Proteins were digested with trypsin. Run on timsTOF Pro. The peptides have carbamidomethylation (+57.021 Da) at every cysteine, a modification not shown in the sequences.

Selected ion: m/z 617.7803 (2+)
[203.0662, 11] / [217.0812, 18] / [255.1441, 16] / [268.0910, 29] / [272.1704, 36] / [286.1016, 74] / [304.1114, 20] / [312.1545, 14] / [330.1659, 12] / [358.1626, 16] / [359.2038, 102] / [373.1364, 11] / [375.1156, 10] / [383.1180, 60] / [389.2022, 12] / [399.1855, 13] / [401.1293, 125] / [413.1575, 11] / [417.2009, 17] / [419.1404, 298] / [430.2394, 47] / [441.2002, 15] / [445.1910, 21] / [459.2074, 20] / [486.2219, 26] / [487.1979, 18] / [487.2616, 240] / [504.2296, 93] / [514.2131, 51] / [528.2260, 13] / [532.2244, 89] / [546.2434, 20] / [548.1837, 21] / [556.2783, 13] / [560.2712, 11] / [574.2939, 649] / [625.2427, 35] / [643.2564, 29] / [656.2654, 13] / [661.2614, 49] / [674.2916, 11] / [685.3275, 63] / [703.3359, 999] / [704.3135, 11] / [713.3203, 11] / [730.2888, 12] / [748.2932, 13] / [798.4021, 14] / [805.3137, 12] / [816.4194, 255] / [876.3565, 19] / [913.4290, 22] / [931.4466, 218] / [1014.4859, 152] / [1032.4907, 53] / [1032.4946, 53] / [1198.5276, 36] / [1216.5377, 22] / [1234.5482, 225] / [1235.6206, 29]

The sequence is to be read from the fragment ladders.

The precursor has m/z 617.7803 and charge 2+, which gives a neutral mass of 1233.546 Da.

Start at 19.018 (water plus a proton) and follow the y series from the C-terminus:
y2 272.1704: +253.1526 = possibly P + R (order not shown)
y3 359.2038: +87.0334 = S
y4 430.2394: +71.0356 = A
y5 487.2616: +57.0222 = G
y6 574.2939: +87.0323 = S
y7 703.3359: +129.0420 = E
y8 816.4194: +113.0835 = L/I
y9 931.4466: +115.0272 = D
y10 1032.4946: +101.0480 = T
What is left from the last y ion to MH+: 202.06 = possibly A + M, or D + S (order not shown)

b ladder, starting at 1.007 for a proton, read from the N-terminus:
b2 203.0662: +202.0589 = possibly A + M, or D + S (order not shown)
b3 304.1114: +101.0452 = T
b4 419.1404: +115.0290 = D
b5 532.2244: +113.0840 = L/I
b6 661.2614: +129.0370 = E
b7 748.2932: +87.0318 = S
b8 805.3137: +57.0205 = G
b9 876.3565: +71.0428 = A
Step from the last b ion to MH+ less water: 340.19 = a gap that this step does not resolve

The steps fix [202.0589]TDLESGAS[253.1526], where a mass stands for residues that they leave open. Any L could be I.

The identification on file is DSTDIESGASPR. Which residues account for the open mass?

DS accounts for the 202.0589 gap (calc. 202.059).
PR accounts for the 253.1526 gap (calc. 253.154).
Peptide mass: 1233.547 Da (calculated).

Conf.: 0.99
Explained peaks:
- 203.0662: b2
- 217.0812: int. TD
- 255.1441: y2-17
- 272.1704: y2
- 286.1016: b3-18
- 304.1114: b3
- 312.1545: int. TDI-18
- 330.1659: int. TDI
- 358.1626: int. DIE
- 359.2038: y3
- 401.1293: b4-18
- 419.1404: b4
- 430.2394: y4
- 445.1910: int. DIES
- 459.2074: int. TDIE
- 487.2616: y5
- 504.2296: a5
- 514.2131: b5-18
- 532.2244: b5
- 556.2783: y6-18
- 560.2712: y11^2+
- 574.2939: y6
- 643.2564: b6-18
- 661.2614: b6
- 685.3275: y7-18
- 703.3359: y7
- 730.2888: b7-18
- 748.2932: b7
- 798.4021: y8-18
- 805.3137: b8
- 816.4194: y8
- 876.3565: b9
- 913.4290: y9-18
- 931.4466: y9
- 1014.4859: y10-18
- 1032.4946: y10
- 1234.5482: p